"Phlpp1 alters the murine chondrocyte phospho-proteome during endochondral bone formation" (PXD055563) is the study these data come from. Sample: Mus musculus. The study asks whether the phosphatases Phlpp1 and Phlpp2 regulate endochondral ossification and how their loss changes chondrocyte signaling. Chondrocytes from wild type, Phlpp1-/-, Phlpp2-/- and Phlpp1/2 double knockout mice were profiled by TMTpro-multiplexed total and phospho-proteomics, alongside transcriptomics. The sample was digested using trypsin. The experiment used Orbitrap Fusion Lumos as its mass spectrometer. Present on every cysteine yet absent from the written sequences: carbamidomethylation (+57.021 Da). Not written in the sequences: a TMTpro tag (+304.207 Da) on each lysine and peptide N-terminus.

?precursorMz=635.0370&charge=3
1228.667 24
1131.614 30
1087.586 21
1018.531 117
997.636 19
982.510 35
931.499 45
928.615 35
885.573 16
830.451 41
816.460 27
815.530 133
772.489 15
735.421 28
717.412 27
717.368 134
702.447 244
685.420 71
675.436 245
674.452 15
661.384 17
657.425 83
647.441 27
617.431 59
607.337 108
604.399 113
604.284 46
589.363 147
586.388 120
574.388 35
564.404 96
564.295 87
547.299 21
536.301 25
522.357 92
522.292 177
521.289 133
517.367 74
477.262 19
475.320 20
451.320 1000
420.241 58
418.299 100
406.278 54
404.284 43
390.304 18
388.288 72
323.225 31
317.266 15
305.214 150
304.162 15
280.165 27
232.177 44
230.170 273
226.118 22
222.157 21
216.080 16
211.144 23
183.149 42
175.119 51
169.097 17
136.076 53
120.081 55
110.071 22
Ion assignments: [(675.436, "b4+"), (305.214, "whole tag"), (717.368, "y5+"), (586.388, "b3-H2O+"), (1018.531, "y8+"), (604.399, "b3+"), (418.299, "b1+"), (657.425, "b4-H2O+"), (517.367, "b2+"), (175.119, "y1+"), (604.284, "y4+"), (931.499, "y7+"), (830.451, "y6+"), (1131.614, "y9+"), (647.441, "a4+"), (1228.667, "y10+"), (390.304, "a1+"), (885.573, "b6+"), (772.489, "b5+"), (304.162, "y2+")]
Peptide matches:
1. LVSAPLSTIINWER: near certain
Modified residues: only the fixed ones
Matched intensity: 29%
Bonds covered: 12 of 13